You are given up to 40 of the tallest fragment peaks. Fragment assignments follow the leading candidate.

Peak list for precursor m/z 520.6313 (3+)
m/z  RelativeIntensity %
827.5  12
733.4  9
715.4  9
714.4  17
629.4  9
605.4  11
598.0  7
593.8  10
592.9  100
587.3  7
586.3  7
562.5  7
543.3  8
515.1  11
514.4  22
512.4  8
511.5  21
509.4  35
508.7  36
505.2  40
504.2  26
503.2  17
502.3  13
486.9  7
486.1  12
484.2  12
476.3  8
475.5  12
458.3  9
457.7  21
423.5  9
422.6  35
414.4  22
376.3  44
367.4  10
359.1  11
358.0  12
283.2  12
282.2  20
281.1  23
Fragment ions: 376.3 = y(1) +K[+229.1629]; 475.5 = y(2) +V; 714.4 = b(5); 358.0 = b(5)(2+); 422.6 = b(6)(2+) +E; 457.7 = b(7)(2+) +A; 543.3 = b(9)(2+) +GN; 592.9 = b(10)(2+) +V; 629.4 = y(4)-NH3; 515.1 = precursor-H2O(3+); 715.4 = b(5) 13C
Proposed peptide: [+229.1629]-ADANLEAGNVK[+229.1629], 95%
Modified residues: a TMT 6/10/11-plex tag on the N-terminus and a TMT 6/10/11-plex tag on K11; Chemical formula: C61[13C]8H116N16[15N]2O22; Precursor mass error: +0.0 ppm; Explained intensity: 38%; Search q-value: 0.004; Measured neutral mass: 1558.872 Da; Cleavage: one end was not made by the enzyme

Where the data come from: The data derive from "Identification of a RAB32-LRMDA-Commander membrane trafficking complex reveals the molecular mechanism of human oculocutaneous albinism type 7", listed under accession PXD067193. The sample material stems from Homo sapiens. Sample conditions: material: GFP-trap pulldown from cultured cells; treatment: GFP-trap pull-down; method: TMT 10plex, high-pH fractionated, SPS-MS3, Proteome Discoverer result file. Proteolysis was carried out with trypsin. The spectra were recorded with CID fragmentation. Fragment m/z values are accurate only to about 0.5.